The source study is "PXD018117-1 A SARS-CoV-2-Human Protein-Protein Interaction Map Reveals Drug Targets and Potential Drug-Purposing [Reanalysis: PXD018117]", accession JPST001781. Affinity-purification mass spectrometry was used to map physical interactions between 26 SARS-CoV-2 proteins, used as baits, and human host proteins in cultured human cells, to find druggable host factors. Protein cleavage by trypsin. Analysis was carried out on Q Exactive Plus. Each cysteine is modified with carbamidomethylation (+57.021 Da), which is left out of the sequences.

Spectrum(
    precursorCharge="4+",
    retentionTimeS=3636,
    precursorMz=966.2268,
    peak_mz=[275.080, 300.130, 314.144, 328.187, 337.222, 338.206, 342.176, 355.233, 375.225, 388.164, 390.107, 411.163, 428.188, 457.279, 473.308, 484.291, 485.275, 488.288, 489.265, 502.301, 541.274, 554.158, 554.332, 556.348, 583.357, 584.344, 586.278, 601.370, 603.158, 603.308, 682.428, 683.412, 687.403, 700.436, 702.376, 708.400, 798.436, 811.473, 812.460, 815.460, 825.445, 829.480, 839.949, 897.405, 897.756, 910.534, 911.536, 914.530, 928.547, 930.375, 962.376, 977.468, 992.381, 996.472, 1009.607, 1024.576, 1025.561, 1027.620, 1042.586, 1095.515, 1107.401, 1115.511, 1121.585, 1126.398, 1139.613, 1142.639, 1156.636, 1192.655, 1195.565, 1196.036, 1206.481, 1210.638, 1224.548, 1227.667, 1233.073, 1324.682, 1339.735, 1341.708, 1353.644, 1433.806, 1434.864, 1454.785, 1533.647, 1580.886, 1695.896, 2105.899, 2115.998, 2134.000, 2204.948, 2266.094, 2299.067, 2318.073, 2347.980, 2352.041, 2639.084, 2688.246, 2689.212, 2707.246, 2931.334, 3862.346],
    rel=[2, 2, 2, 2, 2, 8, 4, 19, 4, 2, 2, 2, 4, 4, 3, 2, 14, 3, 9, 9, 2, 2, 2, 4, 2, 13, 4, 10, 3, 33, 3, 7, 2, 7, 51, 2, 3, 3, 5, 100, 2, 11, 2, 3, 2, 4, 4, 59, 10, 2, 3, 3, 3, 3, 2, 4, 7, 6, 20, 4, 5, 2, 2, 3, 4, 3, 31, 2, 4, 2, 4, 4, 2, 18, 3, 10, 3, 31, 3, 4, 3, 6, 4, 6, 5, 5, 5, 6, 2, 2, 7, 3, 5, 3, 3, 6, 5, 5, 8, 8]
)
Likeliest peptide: QLLFVVEVVDKYFDCYDGGCINANQVIVNNLDK, probability 0.99
Monoisotopic mass: 3860.8753 Da
Backbone bonds with an ion: 22 of 32
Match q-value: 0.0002
Matched peaks:
815.46,y7+
914.53,y8+
702.38,y6+
603.31,y5+
1341.71,y12+
1156.64,y10+
1042.59,y9+
355.23,b3+
1227.67,y11+
485.28,b4-NH3+
584.34,b5-NH3+
829.48,b7+
928.55,b8+
601.37,b5+
1324.68,y12-NH3+
489.27,y4+
502.30,b4+
338.21,b3-NH3+
2931.33,b25-NH3+
700.44,b6+
683.41,b6-NH3+
1025.56,y9-NH3+
2688.25,b23-H2O+
2134.00,b17+
1027.62,b9+
1454.79,y13+
812.46,b7-NH3+
2116.00,b17-H2O+
1695.90,b14+
2689.21,b23-NH3+
1210.64,y11-NH3+
1139.61,y10-NH3+
1024.58,y9-H2O+
428.19,NANQ internal
586.28,y5-NH3+
375.23,y3+
342.18,NQV internal
1433.81,b12+
910.53,b8-H2O+
473.31,LLFV internal
811.47,b7-H2O+
798.44,y7-NH3+
1142.64,b10+
682.43,b6-H2O+
337.22,b3-H2O+
484.29,b4-H2O+
388.16,CIN internal
554.16,DCYD internal
1009.61,b9-H2O+
314.14,ANQ internal
1196.04,b20-NH3++
583.36,b5-H2O+
300.13,NAN internal
275.08,GGC internal
328.19,VVE internal
708.40,b12-H2O++
390.11,DGGC internal